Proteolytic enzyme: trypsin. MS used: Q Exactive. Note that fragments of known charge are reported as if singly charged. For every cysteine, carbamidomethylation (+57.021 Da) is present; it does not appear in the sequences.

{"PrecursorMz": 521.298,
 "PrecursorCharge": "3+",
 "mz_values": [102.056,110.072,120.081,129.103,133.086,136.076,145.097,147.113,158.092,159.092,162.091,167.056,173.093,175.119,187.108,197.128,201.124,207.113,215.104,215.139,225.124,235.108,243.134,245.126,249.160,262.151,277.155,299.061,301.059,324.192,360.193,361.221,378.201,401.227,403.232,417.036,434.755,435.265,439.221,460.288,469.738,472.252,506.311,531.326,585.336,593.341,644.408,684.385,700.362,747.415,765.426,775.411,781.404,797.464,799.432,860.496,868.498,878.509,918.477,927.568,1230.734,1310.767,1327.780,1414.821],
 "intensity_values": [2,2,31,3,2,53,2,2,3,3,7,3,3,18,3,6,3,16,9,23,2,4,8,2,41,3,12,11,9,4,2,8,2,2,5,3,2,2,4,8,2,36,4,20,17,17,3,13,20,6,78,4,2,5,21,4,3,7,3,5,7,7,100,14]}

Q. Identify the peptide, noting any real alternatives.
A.
1. FSPFRPSVIAVVSR (prob. 0.99)

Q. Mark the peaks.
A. 175.119 -> y1, 262.151 -> y2, 361.221 -> y3, 460.288 -> y4, 531.326 -> y5, 644.408 -> y6, 927.568 -> y9, 1230.734 -> y11, 1327.780 -> y12, 1414.821 -> y13, 235.108 -> b2, 918.477 -> b8, 158.092 -> y1-NH3, 245.126 -> y2-NH3, 1310.767 -> y12-NH3, 207.113 -> a2, 401.227 -> internal-PFR, 684.385 -> internal-PFRPSV, 120.081 -> immonium F

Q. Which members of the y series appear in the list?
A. y1, y2, y3, y4, y5, y6, y9, y11, y12 and y13.